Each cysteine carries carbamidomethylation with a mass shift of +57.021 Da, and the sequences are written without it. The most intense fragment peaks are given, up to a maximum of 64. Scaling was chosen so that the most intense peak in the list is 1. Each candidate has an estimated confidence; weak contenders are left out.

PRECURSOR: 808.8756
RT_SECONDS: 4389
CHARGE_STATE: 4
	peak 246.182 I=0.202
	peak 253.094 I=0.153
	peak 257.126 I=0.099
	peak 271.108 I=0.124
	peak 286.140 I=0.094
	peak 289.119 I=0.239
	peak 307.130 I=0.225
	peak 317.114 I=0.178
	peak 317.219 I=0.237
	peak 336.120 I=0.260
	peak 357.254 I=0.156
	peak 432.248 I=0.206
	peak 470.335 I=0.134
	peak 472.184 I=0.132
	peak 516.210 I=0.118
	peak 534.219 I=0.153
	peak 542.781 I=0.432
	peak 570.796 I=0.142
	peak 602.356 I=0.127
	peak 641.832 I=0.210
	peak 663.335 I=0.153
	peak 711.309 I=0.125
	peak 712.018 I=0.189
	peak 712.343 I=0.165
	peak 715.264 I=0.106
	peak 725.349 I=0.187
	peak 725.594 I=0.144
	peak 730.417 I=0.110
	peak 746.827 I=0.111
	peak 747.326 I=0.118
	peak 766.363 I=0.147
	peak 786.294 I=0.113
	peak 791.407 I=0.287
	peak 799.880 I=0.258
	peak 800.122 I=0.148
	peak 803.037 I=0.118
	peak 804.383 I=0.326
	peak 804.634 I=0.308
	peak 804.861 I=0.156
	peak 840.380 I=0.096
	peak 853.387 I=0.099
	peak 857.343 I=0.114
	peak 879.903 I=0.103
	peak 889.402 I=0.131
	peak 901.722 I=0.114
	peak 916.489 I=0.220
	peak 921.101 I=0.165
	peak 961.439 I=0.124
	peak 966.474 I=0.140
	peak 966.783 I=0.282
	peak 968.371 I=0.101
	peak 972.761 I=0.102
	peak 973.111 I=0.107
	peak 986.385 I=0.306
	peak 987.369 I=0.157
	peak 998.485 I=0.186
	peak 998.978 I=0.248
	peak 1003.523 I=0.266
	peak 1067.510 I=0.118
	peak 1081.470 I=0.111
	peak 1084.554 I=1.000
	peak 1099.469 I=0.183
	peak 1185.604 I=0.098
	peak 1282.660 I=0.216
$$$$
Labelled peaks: y2+ +VK 246.182, y3+ +A 317.219, y4+ +D 432.248, y6+ +AV 602.356, y7+ +Q 730.417, y8+ +W 916.489, y9+ +S 1003.523, y10++ +H 570.796, y19++ 998.485, b2+ +[Carbamyl]-EY 336.120, b13++ 747.326, b16++ +VNA 889.402, b26+++ 972.761, internal-GQA 257.126, internal-AVD 286.140, y19++ M+1 998.978
ID: [Carbamyl]-EYHDQAAEIHGQAVNAAEDHSWQAVDAVK
Confidence in the match: unlikely

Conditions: The sample originates from Bombyx mori. Sample details: material: whole animal; time: pupa, day 3 post-pupation; stage: pupa. The proteins had been digested by trypsin. Run on Orbitrap Exploris 480, fragmented with HCD.